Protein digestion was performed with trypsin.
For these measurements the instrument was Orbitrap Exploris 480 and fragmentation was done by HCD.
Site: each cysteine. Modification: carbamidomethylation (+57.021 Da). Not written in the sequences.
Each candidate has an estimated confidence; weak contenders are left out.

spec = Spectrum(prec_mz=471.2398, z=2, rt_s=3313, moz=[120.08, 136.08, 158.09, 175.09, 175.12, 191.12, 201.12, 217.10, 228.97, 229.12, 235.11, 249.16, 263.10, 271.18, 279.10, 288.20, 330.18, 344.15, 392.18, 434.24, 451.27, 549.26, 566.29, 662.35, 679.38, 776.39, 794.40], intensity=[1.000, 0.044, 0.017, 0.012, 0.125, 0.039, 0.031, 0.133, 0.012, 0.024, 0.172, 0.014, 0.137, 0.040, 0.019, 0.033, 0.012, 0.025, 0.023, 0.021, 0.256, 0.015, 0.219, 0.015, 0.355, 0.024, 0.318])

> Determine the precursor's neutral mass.
It is 940.465 Da, since (m/z − 1.00728) × 2 gives that value.

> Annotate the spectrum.
y1 +R (175.12); y2 +L (288.20); y3 +Y (451.27); y4 +D (566.29); y5 +L (679.38); y6 +D (794.40); b2 +FD (263.10); y1-NH3 (158.09); y2-NH3 (271.18); y3-NH3 (434.24); y4-NH3 (549.26); y5-NH3 (662.35); y6-H2O (776.39); a2 (235.11); int(DL-CO) (201.12); int(DL) (229.12); int(DY) (279.10); int(DLD) (344.15); int(LDY) (392.18); immonium F (120.08); immonium Y (136.08)

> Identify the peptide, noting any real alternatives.
FDLDYLR
Confidence: 99%
Not ruled out: none in contention

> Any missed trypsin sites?
No site was missed.

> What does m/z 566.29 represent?
That's y4 at m/z 566.29, in other words the last 4 residues (DYLR), charge 1+.